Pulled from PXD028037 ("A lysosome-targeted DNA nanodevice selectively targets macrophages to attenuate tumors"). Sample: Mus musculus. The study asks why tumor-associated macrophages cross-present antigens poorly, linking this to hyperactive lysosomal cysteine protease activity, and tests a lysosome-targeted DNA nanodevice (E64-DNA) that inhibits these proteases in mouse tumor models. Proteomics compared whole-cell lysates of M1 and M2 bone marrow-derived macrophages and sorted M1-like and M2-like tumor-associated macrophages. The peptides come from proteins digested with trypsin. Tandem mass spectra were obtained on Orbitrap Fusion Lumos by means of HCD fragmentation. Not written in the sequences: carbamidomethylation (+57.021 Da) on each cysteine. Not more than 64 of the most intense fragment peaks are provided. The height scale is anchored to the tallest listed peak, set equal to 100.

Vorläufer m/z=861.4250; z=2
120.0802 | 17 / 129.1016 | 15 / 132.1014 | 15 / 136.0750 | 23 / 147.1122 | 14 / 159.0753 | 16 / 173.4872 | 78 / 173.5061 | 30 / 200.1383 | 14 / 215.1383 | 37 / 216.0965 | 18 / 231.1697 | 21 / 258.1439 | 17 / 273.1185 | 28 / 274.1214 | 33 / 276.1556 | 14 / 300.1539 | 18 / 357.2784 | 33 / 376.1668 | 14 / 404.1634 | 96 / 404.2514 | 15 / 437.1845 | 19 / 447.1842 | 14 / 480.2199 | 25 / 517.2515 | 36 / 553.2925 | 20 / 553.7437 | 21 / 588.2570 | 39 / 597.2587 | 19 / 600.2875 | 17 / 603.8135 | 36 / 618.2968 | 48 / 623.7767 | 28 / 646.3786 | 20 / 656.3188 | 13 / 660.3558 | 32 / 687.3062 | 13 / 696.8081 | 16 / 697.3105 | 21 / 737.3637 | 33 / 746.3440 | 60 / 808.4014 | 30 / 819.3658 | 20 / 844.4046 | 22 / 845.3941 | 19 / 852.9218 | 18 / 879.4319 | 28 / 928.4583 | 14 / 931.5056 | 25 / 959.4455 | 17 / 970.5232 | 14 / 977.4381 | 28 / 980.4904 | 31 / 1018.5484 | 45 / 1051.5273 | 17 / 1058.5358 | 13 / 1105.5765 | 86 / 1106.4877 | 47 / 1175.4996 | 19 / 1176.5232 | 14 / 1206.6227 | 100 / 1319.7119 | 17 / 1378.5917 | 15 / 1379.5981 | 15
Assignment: VPAYDLCSAESANLVL
Assignment confidence: 0.90
Molecular formula: C75H120N18O26S
Monoisotopic mass: 1720.8342 Da
Precursor mass error: +0.7 ppm
Backbone bonds with an ion: 6 of 15
Organism: Mus musculus
Precursor neutral mass: 1720.835 Da
Peak labels:
132.1014 y(1)+
136.0750 imm(Y)
231.1697 y(2)+
819.3658 b(7)+
977.4381 b(9)+
1106.4877 b(10)+
1175.4996 b(11)-H2O+
1378.5917 b(13)+
1379.5981 b(13)+ isotope